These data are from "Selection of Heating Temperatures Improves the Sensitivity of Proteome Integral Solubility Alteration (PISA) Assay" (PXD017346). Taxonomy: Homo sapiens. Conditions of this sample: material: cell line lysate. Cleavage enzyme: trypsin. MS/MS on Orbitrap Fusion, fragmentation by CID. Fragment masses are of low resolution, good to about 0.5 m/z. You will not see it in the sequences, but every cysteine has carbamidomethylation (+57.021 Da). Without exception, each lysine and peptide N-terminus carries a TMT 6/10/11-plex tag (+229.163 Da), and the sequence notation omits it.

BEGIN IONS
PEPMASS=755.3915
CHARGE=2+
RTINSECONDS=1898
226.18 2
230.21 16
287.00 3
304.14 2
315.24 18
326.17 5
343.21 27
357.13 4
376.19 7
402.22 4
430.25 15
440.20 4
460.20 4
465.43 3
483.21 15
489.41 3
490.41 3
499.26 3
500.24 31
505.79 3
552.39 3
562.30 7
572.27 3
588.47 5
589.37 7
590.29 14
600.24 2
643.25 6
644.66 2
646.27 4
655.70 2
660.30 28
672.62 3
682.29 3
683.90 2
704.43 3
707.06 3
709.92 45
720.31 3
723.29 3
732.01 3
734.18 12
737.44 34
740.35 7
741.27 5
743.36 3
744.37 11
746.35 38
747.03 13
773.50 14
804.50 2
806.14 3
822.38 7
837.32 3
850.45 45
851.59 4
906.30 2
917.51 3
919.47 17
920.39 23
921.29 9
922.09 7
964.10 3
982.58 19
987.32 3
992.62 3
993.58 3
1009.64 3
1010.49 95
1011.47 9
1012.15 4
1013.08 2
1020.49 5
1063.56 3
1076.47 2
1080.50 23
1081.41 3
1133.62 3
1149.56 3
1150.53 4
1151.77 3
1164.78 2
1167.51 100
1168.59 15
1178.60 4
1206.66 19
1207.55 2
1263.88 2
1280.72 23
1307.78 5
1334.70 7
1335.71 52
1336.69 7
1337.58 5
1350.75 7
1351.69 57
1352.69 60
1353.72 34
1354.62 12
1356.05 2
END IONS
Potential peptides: {"LSCFLCPVER": "near certain"}
Mods: only the fixed ones
Elemental formula: C63[13C]4H109N16[15N]O18S2
Neutral mass: 1508.768 Da
Explained peaks: 304.14 (y(2)) | 315.24 (a(1)) | 343.21 (b(1)) | 402.22 (a(2)) | 430.25 (b(2)) | 483.21 (y(4)-NH3) | 500.24 (y(4)) | 562.30 (a(3)) | 572.27 (b(3)-H2O) | 590.29 (b(3)) | 643.25 (y(5)-NH3) | 660.30 (y(5)) | 737.44 (b(4)) | 746.35 (precursor-H2O(2+)) | 773.50 (y(6)) | 850.45 (b(5)) | 851.59 (b(5)+i) | 920.39 (y(7)) | 921.29 (y(7)+i) | 1010.49 (b(6)) | 1011.47 (b(6)+i) | 1080.50 (y(8)) | 1081.41 (y(8)+i) | 1149.56 (y(9)-H2O) | 1150.53 (y(9)-NH3) | 1167.51 (y(9)) | 1168.59 (y(9)+i) | 1178.60 (a(8)) | 1206.66 (b(8)) | 1207.55 (b(8)+i) | 1335.71 (b(9)) | 1336.69 (b(9)+i)